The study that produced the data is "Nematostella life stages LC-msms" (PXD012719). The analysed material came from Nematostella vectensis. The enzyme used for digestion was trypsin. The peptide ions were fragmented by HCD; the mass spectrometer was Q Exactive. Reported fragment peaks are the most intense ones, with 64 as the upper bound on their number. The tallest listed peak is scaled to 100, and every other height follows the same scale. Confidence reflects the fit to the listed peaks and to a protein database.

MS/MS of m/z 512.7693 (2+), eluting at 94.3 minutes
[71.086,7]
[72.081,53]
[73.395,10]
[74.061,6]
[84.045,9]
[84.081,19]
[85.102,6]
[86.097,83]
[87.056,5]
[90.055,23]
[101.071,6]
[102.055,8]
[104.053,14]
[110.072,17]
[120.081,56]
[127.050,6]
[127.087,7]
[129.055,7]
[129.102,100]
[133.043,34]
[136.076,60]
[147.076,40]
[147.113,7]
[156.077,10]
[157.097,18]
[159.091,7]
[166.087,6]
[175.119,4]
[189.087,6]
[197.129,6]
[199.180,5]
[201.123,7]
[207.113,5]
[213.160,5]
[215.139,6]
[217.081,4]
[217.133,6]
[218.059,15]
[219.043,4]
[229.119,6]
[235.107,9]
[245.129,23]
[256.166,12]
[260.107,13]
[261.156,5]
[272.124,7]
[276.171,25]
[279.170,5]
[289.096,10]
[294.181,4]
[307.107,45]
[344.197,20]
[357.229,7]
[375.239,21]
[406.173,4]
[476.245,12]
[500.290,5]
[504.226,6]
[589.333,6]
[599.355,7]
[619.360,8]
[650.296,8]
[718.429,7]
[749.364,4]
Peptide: FKVPFVC(cam)GA
Est. probability: 99%
Modifications: carbamidomethylation on C7
Elemental formula: C49H73N11O11S
Monoisotopic mass: 1023.5212 Da
Precursor mass error: +2.8 ppm
Backbone bonds with an ion: 6 of 8
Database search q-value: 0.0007
Organism: Nematostella vectensis
Observed mass: 1023.524 Da
Stretches of unproven order: F1-K2, P4-F5
Ions assigned: imm. V at 72.08, imm. K-NH3 at 84.08, y1 at 90.06, imm. F at 120.08, imm. C(cam) at 133.04, y2 at 147.08, b2 at 276.17, y3-H2O at 289.10, y3 at 307.11, VPF internal at 344.20, b3-H2O at 357.23, b3 at 375.24, y4 at 406.17, PFVC(cam) internal at 504.23, b5 at 619.36, y6 at 650.30, b6 at 718.43, y7 at 749.36